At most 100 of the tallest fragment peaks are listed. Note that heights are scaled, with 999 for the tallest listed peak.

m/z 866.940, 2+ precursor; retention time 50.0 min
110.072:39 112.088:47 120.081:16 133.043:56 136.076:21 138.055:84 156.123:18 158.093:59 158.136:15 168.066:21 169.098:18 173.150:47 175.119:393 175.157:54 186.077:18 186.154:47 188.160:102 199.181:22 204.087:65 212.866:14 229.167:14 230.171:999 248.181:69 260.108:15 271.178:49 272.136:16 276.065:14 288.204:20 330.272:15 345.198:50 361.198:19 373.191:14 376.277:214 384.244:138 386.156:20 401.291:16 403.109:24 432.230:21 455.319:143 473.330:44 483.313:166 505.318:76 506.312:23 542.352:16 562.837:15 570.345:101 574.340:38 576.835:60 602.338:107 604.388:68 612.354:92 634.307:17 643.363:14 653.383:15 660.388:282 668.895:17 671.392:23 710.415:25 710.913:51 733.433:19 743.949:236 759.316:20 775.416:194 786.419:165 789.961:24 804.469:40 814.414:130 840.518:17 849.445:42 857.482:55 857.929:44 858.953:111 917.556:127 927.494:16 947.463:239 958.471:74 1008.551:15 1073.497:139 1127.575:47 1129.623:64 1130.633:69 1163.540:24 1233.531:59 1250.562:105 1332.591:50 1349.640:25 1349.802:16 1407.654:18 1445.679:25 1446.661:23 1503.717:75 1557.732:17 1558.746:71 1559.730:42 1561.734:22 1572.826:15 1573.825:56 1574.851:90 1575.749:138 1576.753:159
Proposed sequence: [+229.1629]-PGVSTDGDDC[+57.0215]VLIR (0.99)
Mods: a TMT 6/10/11-plex tag on the N-terminus and carbamidomethylation on C10
Calculated monoisotopic mass: 1731.8664 Da
Share of listed intensity explained: 53%
Bonds covered: 11 of 13
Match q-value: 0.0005
Protein match: Mannose receptor, C type 1b (LOC100709747, A0A669ECC2)
Measured neutral mass: 1731.865 Da
Stretches of unproven order: P1-G2, G7-D8
Ions assigned: imm R-NH3 at 112.088, imm C(cam) at 133.043, y1-NH3 at 158.093, y1 at 175.119, cleaved tag at 230.171, y2-NH3 at 271.178, y2 at 288.204, internal C[+57.0215]VL at 373.191, b2 at 384.244, y3 at 401.291, internal DGDD at 403.109, a3 at 455.319, b3 at 483.313, a4 at 542.352, b4 at 570.345, y5-NH3 at 643.363, b5-H2O at 653.383, y5 at 660.388, b5 at 671.392, y6 at 775.416, b6 at 786.419, prec-H2O²⁺ at 857.929, y8 at 947.463, b8 at 958.471, b9 at 1073.497, y10 at 1163.540, b10 at 1233.531, y11 at 1250.562, b11 at 1332.591, y12 at 1349.640, b12 at 1445.679, b13 at 1558.746

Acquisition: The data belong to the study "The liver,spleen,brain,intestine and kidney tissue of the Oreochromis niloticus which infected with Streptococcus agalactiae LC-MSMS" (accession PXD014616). Biological source: Oreochromis niloticus niloticus. Digestion enzyme: trypsin. The spectra come from Q Exactive, and fragmentation was by HCD.